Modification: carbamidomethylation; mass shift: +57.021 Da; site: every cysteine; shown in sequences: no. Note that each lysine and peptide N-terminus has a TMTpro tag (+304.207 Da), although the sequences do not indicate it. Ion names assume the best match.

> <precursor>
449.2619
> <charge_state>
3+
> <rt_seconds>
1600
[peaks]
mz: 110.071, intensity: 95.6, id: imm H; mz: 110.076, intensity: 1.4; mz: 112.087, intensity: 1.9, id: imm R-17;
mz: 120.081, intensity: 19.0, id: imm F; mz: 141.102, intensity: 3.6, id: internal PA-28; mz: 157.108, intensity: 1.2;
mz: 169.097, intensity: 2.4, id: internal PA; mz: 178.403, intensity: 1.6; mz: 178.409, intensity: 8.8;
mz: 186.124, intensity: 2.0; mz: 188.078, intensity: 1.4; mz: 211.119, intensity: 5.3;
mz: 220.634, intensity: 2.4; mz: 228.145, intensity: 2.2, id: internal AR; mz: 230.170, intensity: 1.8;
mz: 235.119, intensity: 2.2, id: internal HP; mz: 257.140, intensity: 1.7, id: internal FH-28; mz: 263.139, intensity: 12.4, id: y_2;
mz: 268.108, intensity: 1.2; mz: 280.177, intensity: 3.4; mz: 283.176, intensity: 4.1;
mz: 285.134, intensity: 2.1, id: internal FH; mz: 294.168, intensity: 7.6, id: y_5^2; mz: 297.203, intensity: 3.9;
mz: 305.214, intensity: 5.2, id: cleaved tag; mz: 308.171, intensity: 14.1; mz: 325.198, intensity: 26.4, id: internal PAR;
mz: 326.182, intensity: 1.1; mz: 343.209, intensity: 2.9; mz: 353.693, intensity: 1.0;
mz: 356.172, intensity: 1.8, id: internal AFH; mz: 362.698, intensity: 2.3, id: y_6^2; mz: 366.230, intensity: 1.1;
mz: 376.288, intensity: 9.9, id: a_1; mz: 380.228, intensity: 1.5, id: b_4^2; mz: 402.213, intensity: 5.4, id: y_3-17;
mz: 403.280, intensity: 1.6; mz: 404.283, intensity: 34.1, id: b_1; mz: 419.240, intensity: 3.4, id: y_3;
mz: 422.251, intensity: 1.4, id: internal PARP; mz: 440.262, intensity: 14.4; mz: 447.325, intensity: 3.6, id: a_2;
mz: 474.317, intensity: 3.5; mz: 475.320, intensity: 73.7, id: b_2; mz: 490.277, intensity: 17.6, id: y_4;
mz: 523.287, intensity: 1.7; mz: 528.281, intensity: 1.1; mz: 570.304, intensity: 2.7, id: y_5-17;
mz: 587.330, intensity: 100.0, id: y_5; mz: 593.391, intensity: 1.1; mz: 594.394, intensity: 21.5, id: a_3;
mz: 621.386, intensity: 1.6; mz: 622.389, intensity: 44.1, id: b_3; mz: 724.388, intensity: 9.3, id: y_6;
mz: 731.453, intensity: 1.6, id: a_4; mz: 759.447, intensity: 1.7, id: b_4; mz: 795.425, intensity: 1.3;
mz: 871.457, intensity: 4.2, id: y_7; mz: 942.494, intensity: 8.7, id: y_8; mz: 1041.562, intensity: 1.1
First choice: VAFHPARPF, probability 0.99
Modified residues: only the fixed ones | Elemental formula: C59[13C]7H97N15[15N]2O13 | Monoisotopic mass: 1344.7627 Da | Precursor error: +0.8 ppm | Backbone bonds with an ion: 7 of 8 | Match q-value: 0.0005 | Organism: Homo sapiens | Measured neutral mass: 1344.764 Da | Residues the ladder does not order: P8-F9

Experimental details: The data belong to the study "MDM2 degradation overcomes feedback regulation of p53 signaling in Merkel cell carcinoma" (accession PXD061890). The sample under study is from Homo sapiens. The digest was prepared with trypsin. Which instrument and fragmentation? Orbitrap Fusion Lumos and HCD.